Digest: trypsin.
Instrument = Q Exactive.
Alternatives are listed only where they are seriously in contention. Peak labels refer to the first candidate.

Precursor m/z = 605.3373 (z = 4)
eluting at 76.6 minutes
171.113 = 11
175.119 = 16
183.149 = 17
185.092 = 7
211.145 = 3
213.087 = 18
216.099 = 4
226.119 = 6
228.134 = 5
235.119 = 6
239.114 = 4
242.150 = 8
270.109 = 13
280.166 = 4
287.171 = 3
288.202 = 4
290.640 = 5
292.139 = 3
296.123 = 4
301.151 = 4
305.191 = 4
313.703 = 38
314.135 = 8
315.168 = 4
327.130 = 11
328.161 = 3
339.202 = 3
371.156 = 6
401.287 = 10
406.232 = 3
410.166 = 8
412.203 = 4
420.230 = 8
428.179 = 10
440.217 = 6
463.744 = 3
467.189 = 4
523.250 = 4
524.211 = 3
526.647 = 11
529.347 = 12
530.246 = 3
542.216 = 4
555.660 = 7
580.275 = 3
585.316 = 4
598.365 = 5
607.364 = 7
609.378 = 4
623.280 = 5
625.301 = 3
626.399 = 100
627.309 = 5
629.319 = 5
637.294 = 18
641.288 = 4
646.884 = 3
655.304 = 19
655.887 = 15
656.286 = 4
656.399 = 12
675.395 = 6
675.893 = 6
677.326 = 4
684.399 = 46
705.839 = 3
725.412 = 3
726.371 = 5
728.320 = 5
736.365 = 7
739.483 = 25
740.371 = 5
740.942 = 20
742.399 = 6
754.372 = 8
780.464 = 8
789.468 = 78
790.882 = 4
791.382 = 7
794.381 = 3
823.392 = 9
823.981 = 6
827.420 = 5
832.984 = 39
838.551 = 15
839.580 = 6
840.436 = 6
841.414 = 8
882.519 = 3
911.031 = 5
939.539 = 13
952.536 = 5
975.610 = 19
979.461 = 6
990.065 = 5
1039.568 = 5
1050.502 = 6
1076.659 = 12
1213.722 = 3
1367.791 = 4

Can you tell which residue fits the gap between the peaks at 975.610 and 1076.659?
Peak-to-peak difference 101.049; matches threonine (T), residue mass 101.048.

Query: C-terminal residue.
Arginine (R).

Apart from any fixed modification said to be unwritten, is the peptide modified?
No, none to report.

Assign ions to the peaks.
175.119 (y1 +R), 288.202 (y2 +L), 401.287 (y3 +L), 529.347 (y4 +Q), 626.399 (y5 +P), 313.703 (y5^2), 739.483 (y6 +L), 838.551 (y7 +V), 975.610 (y8 +H), 1076.659 (y9 +T), 1213.722 (y10 +H), 607.364 (y10^2), 655.887 (y11^2 +P), 1367.791 (y12 +G), 684.399 (y12^2), 740.942 (y13^2 +I), 789.468 (y14^2 +P), 526.647 (y14^3), 832.984 (y15^2 +S), 555.660 (y15^3), 882.519 (y16^2 +V), 911.031 (y17^2 +G), 939.539 (y18^2 +G), 990.065 (y19^2 +T), 171.113 (b2 +IG), 228.134 (b3 +G), 440.217 (b5 +PD), 655.304 (b8 +TGG), 754.372 (b9 +V), 840.436 (b18^2), 609.378 (y5-NH3), 305.191 (y5-NH3^2), 646.884 (y11-H2O^2), 675.395 (y12-H2O^2), 780.464 (y14-H2O^2), 823.981 (y15-H2O^2), 523.250 (b6-H2O), 580.275 (b7-H2O), 637.294 (b8-H2O), 736.365 (b9-H2O), 823.392 (b10-H2O), 627.309 (a8), 183.149 (internal PI-CO), 185.092 (internal SP), 211.145 (internal PI), 213.087 (internal PD), 216.099 (internal TGG), 226.119 (internal PQ), 235.119 (internal PH), 239.114 (internal HT), 242.150 (internal QL), 270.109 (internal GPD), 292.139 (internal GPH), 296.123 (internal PDT-H2O), 301.151 (internal GGVS), 314.135 (internal PDT), 315.168 (internal TGGV), 327.130 (internal GGPD), 339.202 (internal LPQ), 371.156 (internal GPDT), 428.179 (internal PDTGG), 675.893 (y12-H2O^2 13C)

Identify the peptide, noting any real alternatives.
IGGPDTGGVSPIGPHTHVLPQLLR [99%]

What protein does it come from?
Uncharacterized protein (Pden_1366, A1B1S3), residues 187 to 210.

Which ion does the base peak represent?
m/z 626.399 corresponds to y5, i.e. the last 5 residues (PQLLR), charge 1+.

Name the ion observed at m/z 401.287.
m/z 401.287 is labelled y3, which refers to the last 3 residues (LLR), charge 1+.